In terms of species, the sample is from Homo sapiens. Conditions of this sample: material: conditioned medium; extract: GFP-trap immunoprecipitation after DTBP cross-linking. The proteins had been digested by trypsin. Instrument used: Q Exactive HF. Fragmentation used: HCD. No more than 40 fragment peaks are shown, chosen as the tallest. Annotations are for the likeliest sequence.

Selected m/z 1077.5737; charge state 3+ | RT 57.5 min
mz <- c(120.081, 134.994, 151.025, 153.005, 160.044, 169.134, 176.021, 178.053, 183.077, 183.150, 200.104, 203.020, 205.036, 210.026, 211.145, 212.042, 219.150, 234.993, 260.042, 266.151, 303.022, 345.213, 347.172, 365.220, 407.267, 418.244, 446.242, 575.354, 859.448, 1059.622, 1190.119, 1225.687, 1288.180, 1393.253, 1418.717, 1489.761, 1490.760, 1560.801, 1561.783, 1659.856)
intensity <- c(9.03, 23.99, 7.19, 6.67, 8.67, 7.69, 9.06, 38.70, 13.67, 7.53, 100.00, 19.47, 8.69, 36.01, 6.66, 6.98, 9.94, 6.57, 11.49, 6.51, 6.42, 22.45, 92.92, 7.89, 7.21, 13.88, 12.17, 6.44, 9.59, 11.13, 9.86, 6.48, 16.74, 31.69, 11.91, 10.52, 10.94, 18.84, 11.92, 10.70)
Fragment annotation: 345.21 [y3 +PTK], 1418.72 [y13], 1489.76 [y14 +A], 1560.80 [y15 +A], 1659.86 [y16 +V], 1190.12 [y23^2], 1288.18 [y25^2 +PV], 1393.25 [y27^2 +PL], 200.10 [b2 +AQ], 347.17 [b3 +F], 446.24 [b4 +V], 183.08 [b2-NH3], 418.24 [a4], 183.15 [internal-PL-CO], 211.15 [internal-PL], 407.27 [internal-VPLP], 120.08 [immonium F], 1490.76 [y14 13C]
Candidate: AQFVPLPVSVSVEFAVAATDCIAKEVVDPTK
Conf.: 0.90
Elemental formula: C147H236N34O45S | Monoisotopic mass: 3229.6945 Da | Bond coverage: 10 of 30 | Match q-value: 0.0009 | Taxon: Bos taurus | Order taken from the database: A1-Q2, P5-L6, P7-V8, S9-A15, T19-D28, P29-K31